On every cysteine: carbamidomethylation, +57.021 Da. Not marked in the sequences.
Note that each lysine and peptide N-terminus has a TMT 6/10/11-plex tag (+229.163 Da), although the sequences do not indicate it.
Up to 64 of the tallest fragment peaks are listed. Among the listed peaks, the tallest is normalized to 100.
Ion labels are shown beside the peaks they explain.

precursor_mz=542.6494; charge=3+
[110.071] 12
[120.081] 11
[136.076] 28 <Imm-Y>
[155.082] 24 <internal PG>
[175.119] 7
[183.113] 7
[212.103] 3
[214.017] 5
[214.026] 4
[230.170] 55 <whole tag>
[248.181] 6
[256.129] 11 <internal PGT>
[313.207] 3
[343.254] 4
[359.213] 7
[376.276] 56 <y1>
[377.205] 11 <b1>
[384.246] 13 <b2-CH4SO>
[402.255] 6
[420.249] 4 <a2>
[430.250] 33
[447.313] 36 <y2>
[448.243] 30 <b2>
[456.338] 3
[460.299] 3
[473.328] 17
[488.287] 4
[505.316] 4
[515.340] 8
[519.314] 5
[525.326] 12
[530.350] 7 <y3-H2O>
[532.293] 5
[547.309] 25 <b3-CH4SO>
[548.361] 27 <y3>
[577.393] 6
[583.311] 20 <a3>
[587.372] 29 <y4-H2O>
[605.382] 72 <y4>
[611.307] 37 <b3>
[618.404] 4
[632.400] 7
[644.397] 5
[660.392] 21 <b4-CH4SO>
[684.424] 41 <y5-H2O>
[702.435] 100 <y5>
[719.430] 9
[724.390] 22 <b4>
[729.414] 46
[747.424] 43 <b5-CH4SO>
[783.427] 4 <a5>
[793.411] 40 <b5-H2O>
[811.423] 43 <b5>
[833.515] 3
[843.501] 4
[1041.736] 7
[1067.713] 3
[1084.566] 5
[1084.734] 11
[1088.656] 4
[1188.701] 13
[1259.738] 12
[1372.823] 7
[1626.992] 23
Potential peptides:
* M[+15.9949]AYLSIPGTAK (prob. 0.99)
PTMs: oxidation on M1; Bond coverage: 10 of 10; Species: Homo sapiens; Neutral mass: 1624.926 Da

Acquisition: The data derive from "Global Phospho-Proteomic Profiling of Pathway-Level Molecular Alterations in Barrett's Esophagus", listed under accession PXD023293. Sample origin: Homo sapiens. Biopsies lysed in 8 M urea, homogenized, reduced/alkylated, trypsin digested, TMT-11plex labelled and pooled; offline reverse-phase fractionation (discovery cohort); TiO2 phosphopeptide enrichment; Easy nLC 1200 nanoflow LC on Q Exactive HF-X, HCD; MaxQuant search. Conditions of this sample: material: esophageal biopsy; multiplexed: Barrett's esophagus, paired adjacent normal and non-Barrett's control biopsies. Digestion protease: trypsin. What were the spectra measured on? Q Exactive HF-X. Fragment m/z values are singly charged equivalents where a charge could be assigned, and as recorded otherwise.